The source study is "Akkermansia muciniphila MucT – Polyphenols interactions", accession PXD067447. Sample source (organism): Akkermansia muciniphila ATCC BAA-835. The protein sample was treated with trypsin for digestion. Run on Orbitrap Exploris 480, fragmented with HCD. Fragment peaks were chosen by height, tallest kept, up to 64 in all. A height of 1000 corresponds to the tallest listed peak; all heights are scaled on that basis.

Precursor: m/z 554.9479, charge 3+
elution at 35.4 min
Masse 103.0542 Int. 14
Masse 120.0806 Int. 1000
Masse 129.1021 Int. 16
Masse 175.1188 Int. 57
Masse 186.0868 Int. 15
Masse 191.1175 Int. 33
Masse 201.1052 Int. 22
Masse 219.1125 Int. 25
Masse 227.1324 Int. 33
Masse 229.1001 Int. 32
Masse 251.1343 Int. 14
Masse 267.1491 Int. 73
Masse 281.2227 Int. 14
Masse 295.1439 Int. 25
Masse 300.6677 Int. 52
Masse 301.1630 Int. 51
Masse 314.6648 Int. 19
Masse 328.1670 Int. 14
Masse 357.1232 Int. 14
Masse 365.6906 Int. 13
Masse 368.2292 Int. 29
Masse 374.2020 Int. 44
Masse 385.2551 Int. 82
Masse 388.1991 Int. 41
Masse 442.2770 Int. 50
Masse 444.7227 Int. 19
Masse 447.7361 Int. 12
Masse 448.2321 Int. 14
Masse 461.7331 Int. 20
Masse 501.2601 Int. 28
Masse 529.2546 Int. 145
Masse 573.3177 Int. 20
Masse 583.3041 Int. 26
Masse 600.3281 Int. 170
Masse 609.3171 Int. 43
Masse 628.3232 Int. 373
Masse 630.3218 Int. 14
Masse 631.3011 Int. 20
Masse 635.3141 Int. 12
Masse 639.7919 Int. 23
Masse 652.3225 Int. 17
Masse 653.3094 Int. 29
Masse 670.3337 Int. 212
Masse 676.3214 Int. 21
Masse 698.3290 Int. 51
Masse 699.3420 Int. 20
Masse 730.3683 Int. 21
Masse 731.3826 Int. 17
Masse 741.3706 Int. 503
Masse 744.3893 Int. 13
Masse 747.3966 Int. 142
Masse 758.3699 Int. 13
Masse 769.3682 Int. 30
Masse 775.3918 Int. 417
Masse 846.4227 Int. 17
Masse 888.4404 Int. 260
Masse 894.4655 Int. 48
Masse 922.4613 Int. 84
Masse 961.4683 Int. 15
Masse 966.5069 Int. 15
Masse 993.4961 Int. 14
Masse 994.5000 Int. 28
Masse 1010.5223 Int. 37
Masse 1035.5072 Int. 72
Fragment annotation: 120.0806 immonium F, 175.1188 y1, 191.1175 FA-CO internal, 201.1052 PM-CO internal, 219.1125 FA internal, 229.1001 PM internal, 267.1491 FF-CO internal, 295.1439 FF internal, 301.1630 b3, 314.6648 b6²⁺, 328.1670 PMV internal, 357.1232 AN(-17.03)MG internal, 368.2292 y3-NH3, 385.2551 y3, 388.1991 b7²⁺, 442.2770 y4, 444.7227 y8²⁺, 461.7331 b8²⁺, 501.2601 a5, 529.2546 b5, 573.3177 y5, 600.3281 a6, 628.3232 b6, 639.7919 b12²⁺, 653.3094 y6-NH3, 670.3337 y6, 741.3706 y7, 747.3966 a7, 758.3699 b7-NH3, 775.3918 b7, 888.4404 y8, 894.4655 a8, 922.4613 b8, 993.4961 b9, 1035.5072 y9
Shortlist:
1) GSRPMVFFAN(-17.03)MGPLR - good
PTMs: ammonia loss on N10
Intensity explained: 86%
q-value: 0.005
Organism: Akkermansia muciniphila